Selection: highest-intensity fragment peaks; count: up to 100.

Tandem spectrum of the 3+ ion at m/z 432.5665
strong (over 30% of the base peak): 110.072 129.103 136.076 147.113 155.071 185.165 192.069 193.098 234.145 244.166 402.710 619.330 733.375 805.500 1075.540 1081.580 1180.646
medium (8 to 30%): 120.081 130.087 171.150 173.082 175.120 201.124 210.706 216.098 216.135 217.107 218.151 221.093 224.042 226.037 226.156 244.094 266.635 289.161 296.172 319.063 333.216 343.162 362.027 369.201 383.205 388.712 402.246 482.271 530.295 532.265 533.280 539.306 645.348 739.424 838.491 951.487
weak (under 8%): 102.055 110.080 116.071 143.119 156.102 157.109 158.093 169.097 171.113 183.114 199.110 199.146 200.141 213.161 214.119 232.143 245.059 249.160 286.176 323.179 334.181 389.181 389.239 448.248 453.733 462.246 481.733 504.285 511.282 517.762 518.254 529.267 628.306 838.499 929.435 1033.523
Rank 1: RPEVHNAFTPK (confidence 0.99)
Elemental formula: C58H90N18O16; Precursor mass error: -0.4 ppm; Bond coverage: 8 of 10; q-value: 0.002; Cleavage: one end was not made by the enzyme
Ions assigned: 102.055: imm. E, 110.072: imm. H, 120.081: imm. F, 129.103: y1-H2O, 130.087: y1-NH3, 147.113: y1, 226.156: y2-H2O, 244.166: y2, 383.205: b3, 402.710: b7²⁺, 448.248: y8-H2O²⁺, 482.271: b4, 517.762: b9-H2O²⁺, 518.254: b9-NH3²⁺, 619.330: b5, 733.375: b6, 951.487: b8

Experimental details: The sample was obtained from Bacillus subtilis subsp. subtilis str. 168. Sample conditions: strain: 168. Digestion of the proteins employed trypsin. What were the spectra measured on? Q Exactive.